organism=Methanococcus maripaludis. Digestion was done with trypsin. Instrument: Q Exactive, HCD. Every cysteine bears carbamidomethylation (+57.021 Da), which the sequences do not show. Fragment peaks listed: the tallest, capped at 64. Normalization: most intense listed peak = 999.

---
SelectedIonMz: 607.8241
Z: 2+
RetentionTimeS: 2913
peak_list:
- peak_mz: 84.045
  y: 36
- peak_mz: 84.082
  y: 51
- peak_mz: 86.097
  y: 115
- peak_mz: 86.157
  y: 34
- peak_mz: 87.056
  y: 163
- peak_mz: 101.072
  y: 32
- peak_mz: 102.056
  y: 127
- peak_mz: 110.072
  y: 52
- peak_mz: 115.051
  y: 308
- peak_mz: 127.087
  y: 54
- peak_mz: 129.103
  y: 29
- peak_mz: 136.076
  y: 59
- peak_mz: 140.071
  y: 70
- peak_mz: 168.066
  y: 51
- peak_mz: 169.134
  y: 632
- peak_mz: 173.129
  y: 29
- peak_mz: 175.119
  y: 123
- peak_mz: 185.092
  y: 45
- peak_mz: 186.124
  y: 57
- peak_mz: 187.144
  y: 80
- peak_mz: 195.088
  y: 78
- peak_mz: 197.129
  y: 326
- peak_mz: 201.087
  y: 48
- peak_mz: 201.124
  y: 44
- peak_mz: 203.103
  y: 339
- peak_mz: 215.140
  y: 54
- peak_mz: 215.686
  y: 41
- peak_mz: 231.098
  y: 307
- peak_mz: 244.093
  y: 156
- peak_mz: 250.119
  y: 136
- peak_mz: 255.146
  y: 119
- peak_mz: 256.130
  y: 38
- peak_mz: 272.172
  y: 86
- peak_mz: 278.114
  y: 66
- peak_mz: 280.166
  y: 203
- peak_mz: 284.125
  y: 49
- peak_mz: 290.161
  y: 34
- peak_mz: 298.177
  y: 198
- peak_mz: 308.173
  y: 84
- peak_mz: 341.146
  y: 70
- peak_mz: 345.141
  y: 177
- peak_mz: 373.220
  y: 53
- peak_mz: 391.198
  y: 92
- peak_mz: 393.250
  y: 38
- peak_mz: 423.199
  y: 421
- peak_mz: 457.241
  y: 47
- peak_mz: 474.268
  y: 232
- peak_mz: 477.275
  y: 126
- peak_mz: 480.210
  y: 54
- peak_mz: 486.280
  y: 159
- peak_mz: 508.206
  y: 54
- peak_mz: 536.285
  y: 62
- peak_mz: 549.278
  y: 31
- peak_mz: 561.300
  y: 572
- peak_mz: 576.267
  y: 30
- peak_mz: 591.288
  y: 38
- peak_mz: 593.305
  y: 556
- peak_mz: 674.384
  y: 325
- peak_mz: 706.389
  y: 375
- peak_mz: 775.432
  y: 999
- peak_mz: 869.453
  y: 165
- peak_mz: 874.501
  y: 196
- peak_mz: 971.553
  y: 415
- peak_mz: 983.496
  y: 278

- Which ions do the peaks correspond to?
  775.432 -> y7; 561.300 -> y5; 971.553 -> y9; 674.384 -> y6; 115.051 -> b1; 474.268 -> y4; 280.166 -> internal PVT-H2O; 298.177 -> internal PVT; 874.501 -> y8; 87.056 -> a1; 486.280 -> y9^2+; 244.093 -> b2; 102.056 -> immonium E; 477.275 -> y9-H2O^2+; 175.119 -> y1; 86.097 -> immonium L/I; 341.146 -> b3; 457.241 -> y4-NH3; 84.045 -> immonium E-H2O

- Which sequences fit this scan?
  (+43.01)-AEPVTISPTTR 0.85 or something else 0.15

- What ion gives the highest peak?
  The ion at m/z 775.432 is y7, corresponding to the last 7 residues (TISPTTR), charge 1+.

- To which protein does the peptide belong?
  Coenzyme F420 hydrogenase subunit alpha (fruA, A0A2L1CBU4), residues 2 to 12; it is shared, with other genes numbering 5.

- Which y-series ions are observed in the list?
  y1, y4, y5, y6, y7, y8 and y9.